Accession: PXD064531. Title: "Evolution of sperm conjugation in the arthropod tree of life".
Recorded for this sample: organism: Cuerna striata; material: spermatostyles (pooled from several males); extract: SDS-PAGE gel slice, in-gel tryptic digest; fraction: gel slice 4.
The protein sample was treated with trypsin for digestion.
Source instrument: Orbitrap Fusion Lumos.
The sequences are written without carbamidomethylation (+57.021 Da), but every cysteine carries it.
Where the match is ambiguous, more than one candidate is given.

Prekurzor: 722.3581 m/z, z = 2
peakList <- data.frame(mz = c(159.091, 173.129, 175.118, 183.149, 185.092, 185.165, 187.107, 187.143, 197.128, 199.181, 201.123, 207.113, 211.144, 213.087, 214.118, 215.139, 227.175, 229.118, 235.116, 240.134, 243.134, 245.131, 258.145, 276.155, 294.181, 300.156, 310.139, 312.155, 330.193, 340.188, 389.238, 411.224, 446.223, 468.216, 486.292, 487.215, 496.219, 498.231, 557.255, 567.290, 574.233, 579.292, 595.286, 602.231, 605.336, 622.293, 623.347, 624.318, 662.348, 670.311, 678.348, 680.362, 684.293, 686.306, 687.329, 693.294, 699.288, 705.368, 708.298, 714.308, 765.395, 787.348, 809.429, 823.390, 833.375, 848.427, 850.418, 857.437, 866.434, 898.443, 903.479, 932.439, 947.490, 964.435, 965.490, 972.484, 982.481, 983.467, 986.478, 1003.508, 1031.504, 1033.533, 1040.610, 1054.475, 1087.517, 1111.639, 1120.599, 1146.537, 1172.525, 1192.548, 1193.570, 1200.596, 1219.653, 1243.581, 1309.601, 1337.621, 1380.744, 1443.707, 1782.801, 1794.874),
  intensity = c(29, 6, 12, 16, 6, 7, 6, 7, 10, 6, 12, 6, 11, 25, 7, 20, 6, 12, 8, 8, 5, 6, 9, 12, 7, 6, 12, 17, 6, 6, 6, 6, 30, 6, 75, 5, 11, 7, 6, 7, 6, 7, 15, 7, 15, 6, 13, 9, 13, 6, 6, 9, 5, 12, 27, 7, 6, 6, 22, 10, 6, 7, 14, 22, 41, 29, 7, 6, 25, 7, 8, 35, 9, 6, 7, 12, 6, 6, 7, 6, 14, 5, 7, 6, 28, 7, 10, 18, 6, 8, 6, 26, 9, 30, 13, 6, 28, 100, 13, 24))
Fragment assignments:
y1 +R: 175.118
y5: 686.306
y6 +F: 833.375
y7 +V: 932.439
y8 +V: 1031.504
y9 +D: 1146.537
y10 +P: 1243.581
y10²⁺: 622.293
b2 +VT: 201.123
a2: 173.129
prec: 1443.707
Potential peptides:
#1 VTPDVVFCFGFR (90%)
Mods: only the fixed ones
Calculated mass: 1442.7017 Da
Mass error: -0.0 ppm
Share of listed intensity explained: 22%
Backbone bonds with an ion: 7 of 11
From protein: 40S ribosomal protein S24 (g.12847, A0A1B6FSB9)
Observed mass: 1442.702 Da
Stretches of unproven order: V1-T2, C8-F11
Likely co-fragmented peptide: EIKPPDWVLDYWHPLEK [z=3] - b2 243.134, y2 276.155, y3 389.238, y4 486.292, y5 623.347, b6 680.362, y6 809.429, b7 866.434, y7 972.484, y8 1087.517, y9 1200.596, y14 1794.874